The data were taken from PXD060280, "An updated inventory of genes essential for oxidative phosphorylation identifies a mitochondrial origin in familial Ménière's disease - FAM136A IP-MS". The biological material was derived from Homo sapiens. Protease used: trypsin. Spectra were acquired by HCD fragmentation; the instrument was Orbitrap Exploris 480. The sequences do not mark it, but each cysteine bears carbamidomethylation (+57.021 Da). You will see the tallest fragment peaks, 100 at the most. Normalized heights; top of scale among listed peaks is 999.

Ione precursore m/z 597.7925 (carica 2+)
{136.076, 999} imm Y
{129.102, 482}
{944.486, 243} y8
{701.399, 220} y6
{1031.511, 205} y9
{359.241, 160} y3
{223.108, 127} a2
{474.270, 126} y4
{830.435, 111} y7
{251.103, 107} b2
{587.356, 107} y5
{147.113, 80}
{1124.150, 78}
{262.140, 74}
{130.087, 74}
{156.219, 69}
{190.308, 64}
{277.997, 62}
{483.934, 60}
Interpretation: YSNENLDLAR (0.99)
Elemental formula: C50H79N15O19
Theoretical neutral mass: 1193.5677 Da
Precursor mass error: +2.3 ppm
Matched intensity: 70%
Backbone bonds with an ion: 7 of 9
Protein match: Lon protease homolog, mitochondrial (LONP1, P36776)
Species: Homo sapiens
Observed mass: 1193.570 Da